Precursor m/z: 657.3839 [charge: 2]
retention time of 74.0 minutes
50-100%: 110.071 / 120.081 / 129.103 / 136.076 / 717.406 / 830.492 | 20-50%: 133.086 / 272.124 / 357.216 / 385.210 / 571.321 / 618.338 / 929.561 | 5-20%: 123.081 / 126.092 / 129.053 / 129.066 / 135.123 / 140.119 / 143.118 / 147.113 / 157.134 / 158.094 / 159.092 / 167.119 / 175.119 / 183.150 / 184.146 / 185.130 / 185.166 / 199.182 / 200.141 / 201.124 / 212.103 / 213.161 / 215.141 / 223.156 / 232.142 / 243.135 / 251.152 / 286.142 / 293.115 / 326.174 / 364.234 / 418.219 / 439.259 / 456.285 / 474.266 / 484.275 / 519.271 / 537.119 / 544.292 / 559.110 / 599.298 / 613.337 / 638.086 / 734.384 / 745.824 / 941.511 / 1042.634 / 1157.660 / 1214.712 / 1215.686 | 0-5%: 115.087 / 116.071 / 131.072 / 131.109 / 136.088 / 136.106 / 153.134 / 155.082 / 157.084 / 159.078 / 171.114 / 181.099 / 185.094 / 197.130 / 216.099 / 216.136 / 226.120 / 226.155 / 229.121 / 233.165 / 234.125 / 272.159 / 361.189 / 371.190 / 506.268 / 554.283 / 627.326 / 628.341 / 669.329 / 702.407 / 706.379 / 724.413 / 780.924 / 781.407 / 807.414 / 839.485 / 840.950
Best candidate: VGDLVIVVTGWR
P(correct): 99%
Formula: C61H100N16O16
Monoisotopic mass: 1312.7503 Da
Explained intensity: 40%
Cleavages seen: 10 of 11
From protein: Pyruvate kinase PKLR (Pklr, P53657)
Residues: 548-559
Precursor neutral mass: 1312.753 Da
Fragment annotation:
830.492,y7
717.406,y6
129.103,a2
272.124,b3
929.561,y8
385.210,b4
357.216,a4
618.338,y5
175.119,y1
286.142,internal GDL
484.275,b5
519.271,y4
159.092,W immonium
456.285,y8-18^2
1214.712,y11
1042.634,y9
1157.660,y10
418.219,y3
158.094,y1-17

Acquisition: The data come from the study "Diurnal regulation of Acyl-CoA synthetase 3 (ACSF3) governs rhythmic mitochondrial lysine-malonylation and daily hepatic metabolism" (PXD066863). In terms of species, the sample is from Mus musculus. Experimental condition: material: liver; genotype: Acsf3 knockdown (sh-Acsf3); time: 21 hour; extract: anti-malonyl-lysine antibody enrichment; spike-in: heavy SILAC liver reference mix. Cleaved with trypsin. Mass spectrometer: Orbitrap Exploris 480. Fragmentation method: HCD.